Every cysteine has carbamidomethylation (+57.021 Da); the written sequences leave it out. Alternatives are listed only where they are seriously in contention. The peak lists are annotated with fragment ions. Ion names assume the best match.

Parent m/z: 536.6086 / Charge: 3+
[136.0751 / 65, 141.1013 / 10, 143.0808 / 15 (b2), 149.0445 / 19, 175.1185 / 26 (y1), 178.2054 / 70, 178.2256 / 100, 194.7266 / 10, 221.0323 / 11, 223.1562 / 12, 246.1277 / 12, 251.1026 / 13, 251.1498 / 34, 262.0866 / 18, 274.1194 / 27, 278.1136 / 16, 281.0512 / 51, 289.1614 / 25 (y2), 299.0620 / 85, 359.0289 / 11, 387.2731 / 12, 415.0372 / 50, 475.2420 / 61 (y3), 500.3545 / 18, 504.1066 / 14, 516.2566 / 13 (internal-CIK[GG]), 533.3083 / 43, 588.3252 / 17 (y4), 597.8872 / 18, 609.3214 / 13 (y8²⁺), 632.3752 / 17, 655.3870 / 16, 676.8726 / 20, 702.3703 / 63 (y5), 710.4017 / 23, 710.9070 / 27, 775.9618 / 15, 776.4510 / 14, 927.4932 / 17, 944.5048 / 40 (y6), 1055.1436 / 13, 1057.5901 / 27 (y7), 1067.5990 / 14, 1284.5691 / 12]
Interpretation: AAFTCIK[GG]NLWNR (confidence 99%)
Intensity explained: 25%; Organism: Homo sapiens; Residues the ladder does not order: F3-T4

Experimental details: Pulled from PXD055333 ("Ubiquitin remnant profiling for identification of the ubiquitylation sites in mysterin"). The sample originates from Homo sapiens. Conditions of this sample: strain: HEK293T; material: cells; genotype: mysterin RING finger mutant (H4014N) overexpression; extract: K-ε-GG ubiquitin remnant peptide enrichment. The digestion used trypsin. Which instrument and fragmentation? Orbitrap Fusion Lumos and HCD.